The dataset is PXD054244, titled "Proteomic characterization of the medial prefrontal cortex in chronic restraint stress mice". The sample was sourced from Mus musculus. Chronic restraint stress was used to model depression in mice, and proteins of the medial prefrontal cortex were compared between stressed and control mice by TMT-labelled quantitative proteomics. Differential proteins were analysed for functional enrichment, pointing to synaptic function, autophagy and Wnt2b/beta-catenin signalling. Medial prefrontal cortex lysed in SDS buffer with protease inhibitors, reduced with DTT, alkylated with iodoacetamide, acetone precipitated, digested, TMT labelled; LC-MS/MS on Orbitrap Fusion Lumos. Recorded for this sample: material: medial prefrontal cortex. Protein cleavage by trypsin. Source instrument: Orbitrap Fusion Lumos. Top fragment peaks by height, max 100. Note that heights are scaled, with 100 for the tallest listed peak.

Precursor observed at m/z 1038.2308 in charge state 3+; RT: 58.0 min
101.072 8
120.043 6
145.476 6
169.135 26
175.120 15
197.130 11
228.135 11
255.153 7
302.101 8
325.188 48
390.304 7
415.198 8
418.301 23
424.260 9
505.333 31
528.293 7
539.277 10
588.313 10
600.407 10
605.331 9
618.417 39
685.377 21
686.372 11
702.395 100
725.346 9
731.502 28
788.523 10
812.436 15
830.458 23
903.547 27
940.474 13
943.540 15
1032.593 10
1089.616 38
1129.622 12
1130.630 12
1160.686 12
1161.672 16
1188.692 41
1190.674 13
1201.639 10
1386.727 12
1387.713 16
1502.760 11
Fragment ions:
m/z 101.072: Q immonium
m/z 169.135: internal VP-CO
m/z 175.120: y1
m/z 197.130: internal VP
m/z 228.135: internal VQ
m/z 302.101: internal GDE
m/z 325.188: internal PVQ
m/z 390.304: a1
m/z 415.198: internal PPGY
m/z 418.301: b1
m/z 424.260: internal VPVQ
m/z 505.333: b2
m/z 588.313: y5-NH3
m/z 600.407: b3-H2O
m/z 618.417: b3
m/z 685.377: y6-NH3
m/z 702.395: y6
m/z 731.502: b4
m/z 788.523: b5
m/z 830.458: y7
m/z 903.547: b6
m/z 943.540: y8
m/z 1032.593: b7
m/z 1089.616: b8
m/z 1129.622: y9
m/z 1130.630: y9 iso1
m/z 1160.686: a9
m/z 1188.692: b9
m/z 1386.727: y12
Leading candidate: [TMTpro]-ISILGDEGVPVQVDGEAWIQPPGYIR (very high, 99%)
Mods: a TMTpro tag on the N-terminus | Calculated mass: 3111.6565 Da | Mass error: +4.5 ppm | Bonds covered: 15 of 25 | Protein: Diacylglycerol kinase delta (Dgkd, E9PUQ8) | Taxon: Mus musculus | Neutral mass: 3111.671 Da